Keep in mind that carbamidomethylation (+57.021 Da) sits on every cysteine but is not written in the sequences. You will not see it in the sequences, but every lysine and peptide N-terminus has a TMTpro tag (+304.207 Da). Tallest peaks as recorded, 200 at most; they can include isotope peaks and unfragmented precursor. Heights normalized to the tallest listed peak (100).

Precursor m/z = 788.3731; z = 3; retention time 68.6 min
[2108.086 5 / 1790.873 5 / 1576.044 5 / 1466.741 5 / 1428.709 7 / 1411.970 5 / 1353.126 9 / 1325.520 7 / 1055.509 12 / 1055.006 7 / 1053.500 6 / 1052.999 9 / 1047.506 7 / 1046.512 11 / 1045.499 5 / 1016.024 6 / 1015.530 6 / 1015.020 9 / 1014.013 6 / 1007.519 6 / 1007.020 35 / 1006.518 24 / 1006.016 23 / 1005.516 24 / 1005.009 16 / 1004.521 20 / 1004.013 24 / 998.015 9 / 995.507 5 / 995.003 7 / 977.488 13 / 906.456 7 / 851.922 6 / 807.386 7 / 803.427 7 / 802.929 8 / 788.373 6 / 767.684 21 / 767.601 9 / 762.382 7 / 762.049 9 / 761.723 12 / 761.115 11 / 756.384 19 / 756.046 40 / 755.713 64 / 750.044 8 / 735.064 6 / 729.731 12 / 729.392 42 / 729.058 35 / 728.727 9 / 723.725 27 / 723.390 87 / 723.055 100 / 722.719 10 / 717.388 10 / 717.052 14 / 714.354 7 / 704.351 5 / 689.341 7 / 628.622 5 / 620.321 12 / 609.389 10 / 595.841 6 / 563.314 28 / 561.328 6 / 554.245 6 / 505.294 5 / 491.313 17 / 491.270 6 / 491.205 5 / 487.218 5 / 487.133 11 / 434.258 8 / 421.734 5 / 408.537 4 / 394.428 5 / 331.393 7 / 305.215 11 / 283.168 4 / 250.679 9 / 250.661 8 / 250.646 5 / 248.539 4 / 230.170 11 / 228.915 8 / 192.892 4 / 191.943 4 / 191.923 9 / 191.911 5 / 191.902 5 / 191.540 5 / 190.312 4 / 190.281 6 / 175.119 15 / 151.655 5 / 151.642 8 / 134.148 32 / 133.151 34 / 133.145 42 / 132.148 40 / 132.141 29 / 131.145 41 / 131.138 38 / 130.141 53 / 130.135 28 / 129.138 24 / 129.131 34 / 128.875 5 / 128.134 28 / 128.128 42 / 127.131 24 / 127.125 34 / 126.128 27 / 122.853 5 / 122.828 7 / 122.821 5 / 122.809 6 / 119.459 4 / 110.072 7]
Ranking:
* EADS(ph)KS(ph)AVEDSTLSR - near certain, 99%
Formula: C79[13C]14H159N21[15N]4O41P2 | Calculated mass: 2362.0952 Da | Bond coverage: 8 of 14 | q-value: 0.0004 | Taxon: Mus musculus | Precursor neutral mass: 2362.097 Da | Order not shown by the fragments: S4-S6, E9-D10, S11-S14
Annotation:
  126.128 tag reporter
  127.125 tag reporter
  127.131 tag reporter
  128.128 tag reporter
  128.134 tag reporter
  129.131 tag reporter
  129.138 tag reporter
  130.135 tag reporter
  130.141 tag reporter
  131.138 tag reporter
  131.145 tag reporter
  132.141 tag reporter
  132.148 tag reporter
  133.145 tag reporter
  133.151 tag reporter
  134.148 tag reporter
  175.119 y1
  305.215 intact tag
  434.258 b1
  505.294 b2
  561.328 b5-H3PO4^2
  563.314 y5
  620.321 b3
  689.341 b4-H3PO4
  755.713 prec-H3PO4^3
  756.046 prec-H3PO4^3 isotope
  756.384 prec-H3PO4^3 2nd isotope
  788.373 prec^3
  807.386 y7
  851.922 b10-H3PO4^2
  906.456 y8
  977.488 y9
  1046.512 y10-H3PO4

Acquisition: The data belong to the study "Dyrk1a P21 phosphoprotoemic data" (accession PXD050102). Organism: Mus musculus. The study characterises knock-in mice carrying a human autism-linked Dyrk1a frameshift mutation (I48K) and tests whether early chronic lithium treatment rescues their phenotypes. Whole-brain phospho-proteomes were compared between wild-type and mutant mice, vehicle- or lithium-treated, at postnatal day 21. Only two fraction runs are deposited, so each run likely holds several conditions. Experimental condition: material: whole brain; time: postnatal day 21; extract: phosphopeptide immunoaffinity enrichment. The digestion used trypsin. Instrument: Orbitrap Fusion; fragmentation: HCD.